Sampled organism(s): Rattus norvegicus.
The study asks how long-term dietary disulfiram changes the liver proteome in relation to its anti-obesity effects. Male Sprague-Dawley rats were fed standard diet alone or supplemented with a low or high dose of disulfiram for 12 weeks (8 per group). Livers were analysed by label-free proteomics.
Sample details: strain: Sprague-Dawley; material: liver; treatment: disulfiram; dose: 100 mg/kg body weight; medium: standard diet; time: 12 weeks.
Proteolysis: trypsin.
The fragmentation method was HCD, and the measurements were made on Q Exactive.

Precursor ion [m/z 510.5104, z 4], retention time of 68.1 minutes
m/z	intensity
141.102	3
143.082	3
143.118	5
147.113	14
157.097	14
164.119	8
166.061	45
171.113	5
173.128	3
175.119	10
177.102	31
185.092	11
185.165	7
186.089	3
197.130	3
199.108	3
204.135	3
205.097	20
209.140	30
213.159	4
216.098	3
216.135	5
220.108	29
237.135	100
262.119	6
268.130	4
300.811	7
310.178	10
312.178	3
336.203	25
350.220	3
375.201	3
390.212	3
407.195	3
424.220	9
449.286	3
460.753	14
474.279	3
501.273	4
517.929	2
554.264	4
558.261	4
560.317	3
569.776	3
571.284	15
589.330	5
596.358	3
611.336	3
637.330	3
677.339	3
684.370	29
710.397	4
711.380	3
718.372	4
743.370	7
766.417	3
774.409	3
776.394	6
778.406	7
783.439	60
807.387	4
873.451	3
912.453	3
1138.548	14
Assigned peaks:
mz,ion
175.119,y1 +R
589.330,y5
718.372,y6 +E
912.453,y8 +GH
1138.548,y10 +PE
569.776,y10 2+
677.339,y12 2+ +SK
776.394,y14 2+ +PT
517.929,y14 3+
205.097,b2 +GF
177.102,a2
Candidate: GFVPSPTSKPEGHESLVDR
Est. probability: 90%
Next best: n/a
PTMs: none
Monoisotopic mass: 2038.0120 Da
Mass error: +0.3 ppm
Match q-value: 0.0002
Order not fixed by the main ion series: G1-F2, V3-S5, P6-T7, S8-K9, P10-E11, G12-H13, S15-D18
Apparently also in the isolation window: VHVIFNYK (2+), giving y1 147.113, b2 237.135, y2 310.178, b3 336.203, y3 424.220, b4 449.286, y4 571.284, b5 596.358, y5 684.370, b6 710.397, y6 783.439